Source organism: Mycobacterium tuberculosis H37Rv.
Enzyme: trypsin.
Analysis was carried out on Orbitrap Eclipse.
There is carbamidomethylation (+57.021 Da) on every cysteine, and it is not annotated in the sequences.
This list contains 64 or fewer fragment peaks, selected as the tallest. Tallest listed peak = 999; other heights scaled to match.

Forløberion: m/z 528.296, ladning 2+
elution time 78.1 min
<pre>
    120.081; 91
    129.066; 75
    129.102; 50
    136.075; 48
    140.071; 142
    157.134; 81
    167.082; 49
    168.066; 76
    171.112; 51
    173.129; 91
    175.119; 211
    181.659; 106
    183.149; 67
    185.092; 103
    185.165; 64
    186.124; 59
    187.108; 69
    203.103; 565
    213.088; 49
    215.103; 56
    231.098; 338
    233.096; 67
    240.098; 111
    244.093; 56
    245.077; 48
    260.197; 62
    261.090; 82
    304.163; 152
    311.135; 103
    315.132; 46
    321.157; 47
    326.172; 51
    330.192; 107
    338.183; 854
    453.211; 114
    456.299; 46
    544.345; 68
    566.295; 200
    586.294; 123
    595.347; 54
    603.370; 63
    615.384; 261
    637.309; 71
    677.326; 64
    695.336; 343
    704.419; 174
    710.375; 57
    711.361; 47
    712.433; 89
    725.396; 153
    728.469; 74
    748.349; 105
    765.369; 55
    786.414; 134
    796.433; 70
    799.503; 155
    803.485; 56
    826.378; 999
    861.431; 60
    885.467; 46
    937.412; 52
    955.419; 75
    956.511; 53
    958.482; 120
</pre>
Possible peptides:
#1 VAVSLGADAPR, strong, 90%
PTMs: none
Formula: C45H78N14O15
Intensity explained: 8%
Backbone bonds with an ion: 5 of 10
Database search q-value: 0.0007
From protein: Uncharacterized protein Rv2313c (Rv2313c, P9WLB7)
Measured neutral mass: 1054.577 Da
Order not fixed by the main ion series: S4-L5, G6-P10
Peak assignments: {"b2": 171.112, "y1": 175.119, "y6": 586.294, "y8": 786.414, "y9": 885.467, "y10": 956.511}
Another precursor seems to contribute: TEMELDYR, 2+, precursor 528.74. Ions: b2 231.098, y2 338.183, y3 453.211, y4 566.295, y5 695.336, y6 826.378, y7 955.419